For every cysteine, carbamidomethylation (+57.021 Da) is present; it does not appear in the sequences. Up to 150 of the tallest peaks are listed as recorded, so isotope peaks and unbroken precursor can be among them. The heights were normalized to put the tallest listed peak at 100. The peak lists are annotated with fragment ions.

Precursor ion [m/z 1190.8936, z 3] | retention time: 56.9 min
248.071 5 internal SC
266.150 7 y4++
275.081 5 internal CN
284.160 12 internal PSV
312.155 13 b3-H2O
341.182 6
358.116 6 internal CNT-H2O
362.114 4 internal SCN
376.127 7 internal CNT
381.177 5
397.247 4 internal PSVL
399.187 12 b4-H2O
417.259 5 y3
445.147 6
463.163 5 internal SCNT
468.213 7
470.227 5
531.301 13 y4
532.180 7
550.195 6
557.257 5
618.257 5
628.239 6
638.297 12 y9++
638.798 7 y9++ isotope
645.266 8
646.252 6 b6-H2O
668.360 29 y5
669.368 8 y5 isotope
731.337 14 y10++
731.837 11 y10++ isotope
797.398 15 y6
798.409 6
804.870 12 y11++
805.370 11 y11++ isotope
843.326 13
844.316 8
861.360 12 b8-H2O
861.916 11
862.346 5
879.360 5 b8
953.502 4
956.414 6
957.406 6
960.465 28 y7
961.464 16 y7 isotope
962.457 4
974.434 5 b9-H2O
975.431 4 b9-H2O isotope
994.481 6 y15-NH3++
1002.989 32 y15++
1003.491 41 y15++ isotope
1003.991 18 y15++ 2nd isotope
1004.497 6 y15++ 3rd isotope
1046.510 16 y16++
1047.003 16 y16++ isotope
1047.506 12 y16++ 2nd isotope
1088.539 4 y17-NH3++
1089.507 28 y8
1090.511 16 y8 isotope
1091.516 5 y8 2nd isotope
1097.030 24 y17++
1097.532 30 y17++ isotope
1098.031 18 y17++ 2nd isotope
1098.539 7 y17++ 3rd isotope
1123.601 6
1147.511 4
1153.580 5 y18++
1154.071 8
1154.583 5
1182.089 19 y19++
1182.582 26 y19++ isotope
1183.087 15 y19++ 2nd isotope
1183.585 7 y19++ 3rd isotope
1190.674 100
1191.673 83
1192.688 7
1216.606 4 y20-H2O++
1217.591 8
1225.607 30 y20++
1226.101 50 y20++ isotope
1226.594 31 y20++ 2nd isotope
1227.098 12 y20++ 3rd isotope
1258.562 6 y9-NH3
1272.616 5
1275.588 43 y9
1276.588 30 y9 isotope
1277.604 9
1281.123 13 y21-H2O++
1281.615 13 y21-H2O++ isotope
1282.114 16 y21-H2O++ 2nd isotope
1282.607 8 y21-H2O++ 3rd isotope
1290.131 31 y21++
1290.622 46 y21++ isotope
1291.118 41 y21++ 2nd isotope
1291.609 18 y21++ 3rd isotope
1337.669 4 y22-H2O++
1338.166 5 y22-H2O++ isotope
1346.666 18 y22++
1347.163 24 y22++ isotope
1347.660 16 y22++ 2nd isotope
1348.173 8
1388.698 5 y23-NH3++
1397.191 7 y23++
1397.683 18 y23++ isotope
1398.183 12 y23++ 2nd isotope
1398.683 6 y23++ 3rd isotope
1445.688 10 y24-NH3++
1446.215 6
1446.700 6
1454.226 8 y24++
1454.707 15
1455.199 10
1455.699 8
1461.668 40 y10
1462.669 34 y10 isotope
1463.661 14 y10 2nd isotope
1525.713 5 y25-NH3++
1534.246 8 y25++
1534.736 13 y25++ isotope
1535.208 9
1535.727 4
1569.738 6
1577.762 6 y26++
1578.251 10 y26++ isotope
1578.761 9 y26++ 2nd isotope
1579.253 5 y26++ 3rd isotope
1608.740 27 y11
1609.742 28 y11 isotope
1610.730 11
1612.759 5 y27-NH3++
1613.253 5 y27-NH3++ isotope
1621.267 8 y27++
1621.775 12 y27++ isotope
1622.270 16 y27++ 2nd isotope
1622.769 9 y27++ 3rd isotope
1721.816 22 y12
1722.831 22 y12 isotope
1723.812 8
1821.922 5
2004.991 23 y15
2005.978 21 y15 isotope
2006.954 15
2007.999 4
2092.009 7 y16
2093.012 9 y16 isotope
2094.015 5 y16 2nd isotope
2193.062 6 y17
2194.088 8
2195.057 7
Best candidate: ESISSCNTIESGITSPSVLFWWEYEHNNRK
Probability: 0.99
Modified residues: only the fixed ones; Precursor error: +1.9 ppm; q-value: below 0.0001; Organism: Homo sapiens; Measured neutral mass: 3569.659 Da

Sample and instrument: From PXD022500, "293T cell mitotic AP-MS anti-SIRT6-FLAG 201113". Sample origin: Homo sapiens. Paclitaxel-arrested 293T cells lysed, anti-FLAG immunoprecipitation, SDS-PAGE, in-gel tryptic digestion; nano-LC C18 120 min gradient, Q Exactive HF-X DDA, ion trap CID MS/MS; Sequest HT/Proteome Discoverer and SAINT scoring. The sample: strain: HEK293T; material: cells; treatment: paclitaxel (mitotic arrest); time: mitosis; medium: DMEM with 10% fetal bovine serum; extract: anti-FLAG immunoprecipitation, in-gel digest. Proteins were subjected to digestion with trypsin. Fragmentation used: HCD.